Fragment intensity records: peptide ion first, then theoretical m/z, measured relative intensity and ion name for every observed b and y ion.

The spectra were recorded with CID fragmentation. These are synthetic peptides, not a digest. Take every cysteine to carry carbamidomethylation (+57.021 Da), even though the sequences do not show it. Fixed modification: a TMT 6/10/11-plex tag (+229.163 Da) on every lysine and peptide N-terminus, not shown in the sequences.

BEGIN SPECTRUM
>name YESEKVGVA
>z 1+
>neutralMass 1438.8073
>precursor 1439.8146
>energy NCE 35
m/z | height | label
522.276 | 400 | b2
609.308 | 200 | b3
702.471 | 900 | y5
738.351 | 800 | b4
831.514 | 200 | y6
918.546 | 1300 | y7
1047.588 | 800 | y8
1095.609 | 8198 | b5
1194.677 | 8999 | b6
1251.698 | 5601 | b7
1350.767 | 10000 | b8
END SPECTRUM

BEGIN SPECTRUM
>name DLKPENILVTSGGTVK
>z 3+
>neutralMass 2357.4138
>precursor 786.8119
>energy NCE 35
m/z | height | label
345.197 | 1025 | b1
376.276 | 3333 | y1
458.281 | 256 | b2
475.344 | 2307 | y2
576.392 | 1538 | y3
633.413 | 3333 | y4
690.435 | 7178 | y5
772.448 | 256 | y13++
777.467 | 3333 | y6
791.484 | 2051 | b10++
815.539 | 1282 | b3
835.000 | 3845 | b11++
863.511 | 1794 | b12++
878.514 | 10000 | y7
892.022 | 1538 | b13++
942.546 | 3076 | b14++
951.077 | 513 | y14++
977.583 | 4614 | y8
992.080 | 769 | b15++
1007.619 | 1538 | y15++
1090.667 | 1794 | y9
1203.751 | 256 | y10
1268.761 | 513 | b7
1317.794 | 513 | y11
1381.846 | 513 | b8
1480.914 | 513 | b9
1543.889 | 513 | y13
END SPECTRUM

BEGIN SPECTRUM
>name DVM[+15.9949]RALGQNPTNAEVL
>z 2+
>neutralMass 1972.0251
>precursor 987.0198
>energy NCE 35
m/z | height | label
345.197 | 667 | b1
714.877 | 333 | b11++
743.393 | 1000 | y7
771.898 | 2333 | b12++
807.417 | 2000 | b13++
857.436 | 667 | y8
871.938 | 10000 | b14++
921.472 | 5000 | b15++
931.523 | 1000 | b6
1116.603 | 667 | b8
1230.646 | 1666 | b9
1628.842 | 333 | y15
END SPECTRUM

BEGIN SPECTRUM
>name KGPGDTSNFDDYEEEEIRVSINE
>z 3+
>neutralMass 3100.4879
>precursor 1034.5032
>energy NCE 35
m/z | height | label
359.198 | 300 | y6++
375.187 | 200 | y3
399.766 | 500 | b4++
415.740 | 100 | y7++
457.279 | 10000 | b5++
462.219 | 200 | y4
507.803 | 400 | b6++
551.319 | 400 | b7++
561.288 | 300 | y5
587.428 | 1400 | b1
608.340 | 2200 | b8++
609.304 | 400 | y10++
644.450 | 500 | b2
673.825 | 300 | y11++
681.875 | 1200 | b9++
717.389 | 2300 | y6
739.388 | 8301 | b10++
741.502 | 300 | b3
755.357 | 900 | y12++
796.901 | 8701 | b11++
798.524 | 800 | b4
812.870 | 1000 | y13++
830.473 | 3201 | y7
870.384 | 700 | y14++
878.433 | 2800 | b12++
913.551 | 2300 | b5
942.954 | 3701 | b13++
943.918 | 2700 | y15++
959.516 | 3601 | y8
1000.940 | 700 | y16++
1007.476 | 5601 | b14++
1014.598 | 1200 | b6
1071.997 | 2000 | b15++
1088.558 | 2700 | y9
1101.630 | 400 | b7
1136.518 | 5801 | b16++
1181.004 | 200 | y20++
1193.060 | 1899 | b17++
1215.673 | 700 | b8
1217.601 | 2800 | y10
1229.530 | 200 | y21++
1258.041 | 1000 | y22++
1271.111 | 1500 | b18++
1320.645 | 1700 | b19++
1346.643 | 1600 | y11
1362.742 | 400 | b9
1364.161 | 1400 | b20++
1420.703 | 2300 | b21++
1477.769 | 800 | b10
1509.707 | 3301 | y12
1592.796 | 400 | b11
1624.734 | 2600 | y13
1739.761 | 1000 | y14
1886.829 | 200 | y15
END SPECTRUM

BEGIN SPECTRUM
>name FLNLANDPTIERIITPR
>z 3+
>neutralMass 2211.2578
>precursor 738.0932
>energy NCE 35
m/z | height | label
377.239 | 100 | b1
378.248 | 300 | y6++
490.323 | 100 | b2
598.362 | 10000 | y10++
604.366 | 200 | b3
717.450 | 200 | b4
788.487 | 200 | b5
861.979 | 100 | y15++
902.530 | 100 | b6
918.521 | 200 | y16++
920.530 | 200 | b14++
971.054 | 200 | b15++
1017.557 | 3701 | b7
1019.580 | 500 | b16++
END SPECTRUM

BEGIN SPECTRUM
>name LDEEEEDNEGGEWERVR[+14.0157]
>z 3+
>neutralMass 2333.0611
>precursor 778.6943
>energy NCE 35
m/z | height | label
222.656 | 100 | y3++
288.203 | 200 | y2
343.254 | 400 | b1
380.217 | 900 | y5++
444.304 | 300 | y3
458.281 | 2000 | b2
473.249 | 300 | y7++
501.759 | 3601 | y8++
566.281 | 300 | y9++
573.347 | 100 | y4
587.324 | 900 | b3
623.302 | 10000 | y10++
680.816 | 1801 | y11++
716.366 | 1801 | b4
745.337 | 2900 | y12++
759.426 | 500 | y5
809.858 | 1100 | y13++
845.409 | 2100 | b5
874.380 | 900 | y14++
938.901 | 3201 | y15++
945.490 | 100 | y7
974.452 | 1500 | b6
996.414 | 1300 | y16++
1002.512 | 300 | y8
1023.940 | 2100 | b15++
1073.474 | 1700 | b16++
1089.479 | 7998 | b7
1203.521 | 500 | b8
1245.597 | 300 | y10
1332.564 | 900 | b9
1446.607 | 100 | b11
1575.650 | 400 | b12
1890.771 | 200 | b14
END SPECTRUM

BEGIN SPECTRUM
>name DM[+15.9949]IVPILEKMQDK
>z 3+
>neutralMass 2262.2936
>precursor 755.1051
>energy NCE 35
m/z | height | label
345.197 | 5000 | b1
376.276 | 10000 | y1
554.333 | 5000 | y5++
619.361 | 1666 | y3
675.397 | 1666 | y7++
704.385 | 3333 | b4
780.465 | 5000 | y9++
829.999 | 3333 | y10++
887.006 | 1666 | b11++
944.520 | 6665 | b12++
960.059 | 3333 | y12++
END SPECTRUM

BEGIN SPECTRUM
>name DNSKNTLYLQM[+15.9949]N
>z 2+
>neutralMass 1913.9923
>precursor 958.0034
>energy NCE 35
m/z | height | label
345.197 | 690 | b1
559.814 | 690 | b6++
616.356 | 2069 | b7++
684.302 | 1035 | y5
697.888 | 4827 | b8++
754.430 | 4138 | b9++
785.908 | 345 | y11++
797.386 | 345 | y6
818.459 | 10000 | b10++
891.977 | 2759 | b11++
903.530 | 1379 | b4
1017.573 | 690 | b5
1118.621 | 690 | b6
1231.705 | 2413 | b7
1394.768 | 1724 | b8
1507.852 | 1724 | b9
1570.810 | 690 | y11
1635.911 | 345 | b10
END SPECTRUM

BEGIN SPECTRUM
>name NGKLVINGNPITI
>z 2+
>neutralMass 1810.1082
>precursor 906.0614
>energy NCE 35
m/z | height | label
344.213 | 100 | b1
443.286 | 600 | y4
542.368 | 900 | b6++
599.390 | 900 | b7++
627.900 | 900 | b8++
684.922 | 10000 | b9++
728.394 | 300 | y7
733.448 | 3401 | b10++
734.458 | 1600 | y12++
758.492 | 500 | b3
789.990 | 5898 | b11++
840.514 | 6299 | b12++
841.478 | 6001 | y8
871.577 | 600 | b4
970.645 | 1400 | b5
1083.729 | 1500 | b6
1197.772 | 700 | b7
1254.793 | 400 | b8
1368.836 | 2900 | b9
1467.910 | 100 | y12
END SPECTRUM

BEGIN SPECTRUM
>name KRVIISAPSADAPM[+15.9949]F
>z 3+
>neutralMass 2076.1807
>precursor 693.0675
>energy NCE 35
m/z | height | label
313.122 | 674 | y2
481.212 | 1124 | y4
534.887 | 337 | b5++
578.403 | 225 | b6++
596.238 | 112 | y5
613.921 | 899 | b7++
662.447 | 112 | b8++
705.964 | 674 | b9++
741.482 | 1011 | b10++
798.995 | 8315 | b11++
834.514 | 10000 | b12++
851.360 | 450 | y8
883.040 | 225 | b13++
956.558 | 787 | b14++
END SPECTRUM

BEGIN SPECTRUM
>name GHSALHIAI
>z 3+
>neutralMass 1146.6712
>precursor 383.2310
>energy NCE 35
m/z | height | label
132.102 | 568 | y1
203.139 | 1250 | y2
212.629 | 341 | b2++
256.145 | 227 | b3++
291.664 | 114 | b4++
316.223 | 4093 | y3
348.206 | 114 | b5++
362.721 | 341 | y7++
416.735 | 10000 | b6++
424.251 | 455 | b2
473.277 | 3069 | b7++
508.796 | 5114 | b8++
566.366 | 227 | y5
695.404 | 341 | b5
724.435 | 114 | y7
END SPECTRUM

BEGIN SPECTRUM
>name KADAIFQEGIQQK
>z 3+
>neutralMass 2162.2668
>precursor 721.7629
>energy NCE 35
m/z | height | label
316.700 | 300 | y3++
329.736 | 200 | b2++
376.276 | 2800 | y1
387.250 | 7300 | b3++
422.768 | 1700 | b4++
466.274 | 200 | y6++
479.310 | 3101 | b5++
504.334 | 4099 | y2
530.303 | 200 | y7++
552.845 | 3101 | b6++
587.428 | 300 | b1
603.838 | 500 | y8++
616.874 | 5601 | b7++
632.393 | 6802 | y3
658.465 | 100 | b2
660.380 | 100 | y9++
681.395 | 10000 | b8++
709.906 | 9800 | b9++
745.477 | 1200 | y4
753.412 | 300 | y11++
766.448 | 5400 | b10++
773.492 | 900 | b3
802.498 | 5498 | y5
830.477 | 6001 | b11++
844.529 | 500 | b4
894.506 | 3000 | b12++
931.541 | 2800 | y6
957.613 | 1899 | b5
1059.600 | 1200 | y7
1104.682 | 1300 | b6
1206.668 | 1200 | y8
1232.740 | 700 | b7
1361.783 | 400 | b8
1390.789 | 1400 | y10
1418.804 | 300 | b9
1531.888 | 400 | b10
END SPECTRUM